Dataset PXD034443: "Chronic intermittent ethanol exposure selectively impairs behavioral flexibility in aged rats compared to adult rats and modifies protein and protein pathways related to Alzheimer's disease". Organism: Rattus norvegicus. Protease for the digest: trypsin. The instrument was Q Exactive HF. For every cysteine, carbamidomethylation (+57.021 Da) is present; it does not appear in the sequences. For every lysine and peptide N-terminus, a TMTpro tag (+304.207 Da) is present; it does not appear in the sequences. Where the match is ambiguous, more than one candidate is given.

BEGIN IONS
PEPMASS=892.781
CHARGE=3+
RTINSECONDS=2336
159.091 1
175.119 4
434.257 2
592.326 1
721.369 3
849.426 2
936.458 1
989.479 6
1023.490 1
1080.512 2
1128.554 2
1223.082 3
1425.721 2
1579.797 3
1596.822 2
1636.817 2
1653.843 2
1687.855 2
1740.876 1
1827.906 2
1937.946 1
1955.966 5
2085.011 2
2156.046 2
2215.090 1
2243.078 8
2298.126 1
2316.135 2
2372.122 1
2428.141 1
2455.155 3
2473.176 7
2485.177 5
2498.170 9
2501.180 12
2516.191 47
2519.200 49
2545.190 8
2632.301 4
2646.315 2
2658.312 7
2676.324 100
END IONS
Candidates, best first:
  ESAEQSSGPGPSLRPQNSTTWR | 99%
Mods: only the fixed ones
Molecular formula: C106[13C]7H179N33[15N]2O40
Monoisotopic mass: 2675.3224 Da
Intensity explained: 52%
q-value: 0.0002
Protein match: Protein PRRC2A (Prrc2a, Q6MG48)
Taxon: Rattus norvegicus
Measured neutral mass: 2675.321 Da
Order not shown by the fragments: P9-R14, P15-T19
Peak labels: 159.091 [imm(W)], 175.119 [y1], 434.257 [b1], 592.326 [b3], 721.369 [b4], 849.426 [b5], 936.458 [b6], 989.479 [y8], 1023.490 [b7], 1080.512 [b8], 1128.554 [y9-NH3], 1425.721 [y12-NH3], 1579.797 [y14-NH3], 1596.822 [y14], 1636.817 [y15-NH3], 1653.843 [y15], 1687.855 [b14], 1740.876 [y16], 1827.906 [y17], 1937.946 [y18-H2O], 1955.966 [y18], 2085.011 [y19], 2156.046 [y20], 2215.090 [b19], 2243.078 [y21], 2298.126 [b20-H2O], 2316.135 [b20], 2485.177 [b21-NH3], 2676.324 [precursor]